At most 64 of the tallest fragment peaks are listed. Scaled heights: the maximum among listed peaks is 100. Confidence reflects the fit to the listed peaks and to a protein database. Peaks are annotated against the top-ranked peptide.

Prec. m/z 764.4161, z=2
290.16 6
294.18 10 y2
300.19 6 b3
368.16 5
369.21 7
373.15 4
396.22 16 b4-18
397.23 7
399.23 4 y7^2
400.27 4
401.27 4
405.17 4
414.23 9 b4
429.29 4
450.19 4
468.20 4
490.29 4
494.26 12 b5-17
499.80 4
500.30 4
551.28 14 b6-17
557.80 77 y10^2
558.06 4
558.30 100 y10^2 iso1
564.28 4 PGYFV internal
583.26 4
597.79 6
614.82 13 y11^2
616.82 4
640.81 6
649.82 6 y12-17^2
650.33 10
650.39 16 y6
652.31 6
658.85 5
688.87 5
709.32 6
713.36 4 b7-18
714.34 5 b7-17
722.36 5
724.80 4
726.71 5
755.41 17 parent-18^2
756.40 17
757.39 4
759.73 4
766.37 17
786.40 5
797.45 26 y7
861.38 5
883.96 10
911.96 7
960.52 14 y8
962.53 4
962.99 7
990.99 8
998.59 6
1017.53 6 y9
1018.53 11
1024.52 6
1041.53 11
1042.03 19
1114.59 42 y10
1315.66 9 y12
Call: LVSNPGYFVSAVFK
Confidence: 0.99
Other candidates: nothing close
Chemical formula: C74H110N16O19
Intensity explained: 60%
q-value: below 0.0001
Neutral mass: 1526.818 Da

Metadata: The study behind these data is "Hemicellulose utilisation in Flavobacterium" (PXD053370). The origin of the sample is Flavobacterium sp. F52. The sample: strain: DSM2064 (UW101); material: whole cells; medium: minimal A medium with xyloglucan. The proteins underwent trypsin digestion. Spectra were acquired on Orbitrap Fusion.